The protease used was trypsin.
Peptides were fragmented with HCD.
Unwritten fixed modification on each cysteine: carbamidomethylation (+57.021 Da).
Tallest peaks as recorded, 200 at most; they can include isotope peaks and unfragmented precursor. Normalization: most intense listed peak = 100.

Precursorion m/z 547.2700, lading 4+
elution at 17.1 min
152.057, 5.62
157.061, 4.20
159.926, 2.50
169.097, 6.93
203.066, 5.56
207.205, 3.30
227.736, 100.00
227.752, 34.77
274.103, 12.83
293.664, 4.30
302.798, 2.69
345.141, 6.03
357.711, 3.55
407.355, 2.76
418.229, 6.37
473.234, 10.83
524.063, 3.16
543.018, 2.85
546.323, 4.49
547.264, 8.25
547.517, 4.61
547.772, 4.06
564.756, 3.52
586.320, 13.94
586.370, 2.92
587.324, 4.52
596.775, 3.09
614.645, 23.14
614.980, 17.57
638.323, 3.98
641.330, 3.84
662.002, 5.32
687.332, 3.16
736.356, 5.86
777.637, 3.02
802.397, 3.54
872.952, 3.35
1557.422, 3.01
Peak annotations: nothing assigned
Proposed peptide: no confident match
Precursor neutral mass: 2185.051 Da